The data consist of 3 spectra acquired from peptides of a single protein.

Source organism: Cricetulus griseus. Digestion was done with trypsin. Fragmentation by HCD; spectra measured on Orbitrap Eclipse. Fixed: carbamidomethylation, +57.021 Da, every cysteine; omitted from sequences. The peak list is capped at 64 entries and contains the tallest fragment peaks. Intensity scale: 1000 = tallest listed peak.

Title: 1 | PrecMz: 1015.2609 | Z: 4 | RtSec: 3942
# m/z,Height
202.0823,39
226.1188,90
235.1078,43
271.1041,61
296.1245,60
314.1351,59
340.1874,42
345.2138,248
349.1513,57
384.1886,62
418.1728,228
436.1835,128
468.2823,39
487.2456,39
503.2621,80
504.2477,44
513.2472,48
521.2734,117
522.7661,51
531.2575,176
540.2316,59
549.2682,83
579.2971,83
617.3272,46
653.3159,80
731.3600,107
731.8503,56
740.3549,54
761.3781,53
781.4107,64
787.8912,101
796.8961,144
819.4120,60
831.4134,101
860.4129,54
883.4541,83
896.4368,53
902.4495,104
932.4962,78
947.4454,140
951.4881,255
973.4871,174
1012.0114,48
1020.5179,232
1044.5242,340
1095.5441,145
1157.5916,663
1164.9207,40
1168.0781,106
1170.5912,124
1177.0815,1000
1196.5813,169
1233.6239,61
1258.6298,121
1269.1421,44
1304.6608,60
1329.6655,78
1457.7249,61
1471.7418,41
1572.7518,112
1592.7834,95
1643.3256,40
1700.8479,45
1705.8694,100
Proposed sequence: FSNSIPQPHTGNVAAAIPSEPELKDQATPLSENSGQPTK, very high, 99%
Fragment ions: int(SN) at 202.0823; int(PQ) at 226.1188; b2 at 235.1078; int(PSE-H2O) at 296.1245; int(PSE) at 314.1351; int(PEL) at 340.1874; y3 at 345.2138; b3 at 349.1513; int(GQPT) at 384.1886; b4-H2O at 418.1728; b4 at 436.1835; int(PELK) at 468.2823; a5 at 521.2734; b5-H2O at 531.2575; int(PSEPE) at 540.2316; b5 at 549.2682; y11^2+ at 579.2971; y6 at 617.3272; int(PSEPEL) at 653.3159; b15^2+ at 761.3781; b16-H2O^2+ at 787.8912; b16^2+ at 796.8961; y8 at 860.4129; y9 at 947.4454; y19-NH3^2+ at 1012.0114; y19^2+ at 1020.5179; y32^3+ at 1095.5441; y11 at 1157.5916; y22-H2O^2+ at 1168.0781; y34^3+ at 1170.5912; y22^2+ at 1177.0815; y23^2+ at 1233.6239; y12 at 1258.6298; y24^2+ at 1269.1421; y25^2+ at 1304.6608; y13 at 1329.6655; y14 at 1457.7249; y15 at 1572.7518; b16 at 1592.7834; y16 at 1700.8479; b17 at 1705.8694

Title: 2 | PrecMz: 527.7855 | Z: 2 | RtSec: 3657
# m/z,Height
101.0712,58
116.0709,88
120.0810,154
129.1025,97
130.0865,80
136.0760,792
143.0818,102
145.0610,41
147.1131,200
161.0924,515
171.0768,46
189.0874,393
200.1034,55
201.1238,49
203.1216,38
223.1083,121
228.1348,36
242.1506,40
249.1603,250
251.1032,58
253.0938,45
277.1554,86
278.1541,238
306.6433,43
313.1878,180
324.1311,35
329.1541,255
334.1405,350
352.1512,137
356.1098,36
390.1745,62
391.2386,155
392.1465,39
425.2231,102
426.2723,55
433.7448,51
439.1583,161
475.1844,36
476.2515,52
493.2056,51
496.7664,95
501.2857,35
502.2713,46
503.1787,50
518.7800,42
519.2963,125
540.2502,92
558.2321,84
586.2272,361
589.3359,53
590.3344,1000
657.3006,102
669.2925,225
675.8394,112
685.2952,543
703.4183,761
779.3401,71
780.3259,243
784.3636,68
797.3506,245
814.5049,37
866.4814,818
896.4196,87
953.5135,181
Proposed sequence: TSYIAQLMK, very high, 99%
Fragment ions: imm(Q) at 101.0712; y1-H2O at 129.1025; y1-NH3 at 130.0865; imm(Y) at 136.0760; y1 at 147.1131; a2 at 161.0924; b2-H2O at 171.0768; b2 at 189.0874; int(AQ) at 200.1034; int(SY-CO) at 223.1083; int(QL) at 242.1506; int(YI-CO) at 249.1603; int(SY) at 251.1032; int(YI) at 277.1554; y2 at 278.1541; int(IAQ) at 313.1878; b3-H2O at 334.1405; b3 at 352.1512; y3 at 391.2386; int(IAQL) at 426.2723; y7^2+ at 433.7448; int(YIAQ) at 476.2515; y4-H2O at 501.2857; y4-NH3 at 502.2713; precursor-H2O^2+ at 518.7800; y4 at 519.2963; y5 at 590.3344; y6 at 703.4183; y7 at 866.4814; y8 at 953.5135

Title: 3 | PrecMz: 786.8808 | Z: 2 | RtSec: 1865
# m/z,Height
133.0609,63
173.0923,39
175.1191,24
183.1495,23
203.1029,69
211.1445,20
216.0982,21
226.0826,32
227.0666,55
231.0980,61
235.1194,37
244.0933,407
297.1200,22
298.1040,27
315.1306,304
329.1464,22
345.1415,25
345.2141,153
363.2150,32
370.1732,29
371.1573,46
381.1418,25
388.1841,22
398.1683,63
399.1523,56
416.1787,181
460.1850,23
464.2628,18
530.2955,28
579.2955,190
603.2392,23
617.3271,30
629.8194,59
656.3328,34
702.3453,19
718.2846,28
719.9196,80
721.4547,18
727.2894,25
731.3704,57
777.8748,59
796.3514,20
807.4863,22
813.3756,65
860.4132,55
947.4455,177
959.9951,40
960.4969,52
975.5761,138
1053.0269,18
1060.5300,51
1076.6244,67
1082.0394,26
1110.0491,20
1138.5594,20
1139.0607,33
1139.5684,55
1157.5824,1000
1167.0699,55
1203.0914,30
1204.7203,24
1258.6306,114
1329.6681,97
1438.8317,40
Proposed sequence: DQATPLSENSGQPTK, very high, 99%
Fragment ions: int(AT) at 173.0923; int(PL-CO) at 183.1495; int(PL) at 211.1445; a2 at 216.0982; b2-H2O at 226.0826; b2-NH3 at 227.0666; b2 at 244.0933; b3-H2O at 297.1200; b3-NH3 at 298.1040; b3 at 315.1306; y3 at 345.2141; int(SGQP) at 370.1732; a4 at 388.1841; b4-H2O at 398.1683; b4-NH3 at 399.1523; b4 at 416.1787; y5 at 530.2955; y11^2+ at 579.2955; y6 at 617.3271; y12^2+ at 629.8194; y13-H2O^2+ at 656.3328; y7 at 731.3704; precursor-H2O^2+ at 777.8748; y8 at 860.4132; y9 at 947.4455; y10 at 1060.5300; y11-H2O at 1139.5684; y11 at 1157.5824; y12 at 1258.6306; y13 at 1329.6681

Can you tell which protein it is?
Nucleolar protein 1 (Nop2, G3GUM9).

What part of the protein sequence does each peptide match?
TSYIAQLMK (381-389), FSNSIPQPHTGNVAAAIPSEPELKDQATPLSENSGQPTK (569-607), DQATPLSENSGQPTK (593-607).

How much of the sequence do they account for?
In residues: 48 of 790, or 6%.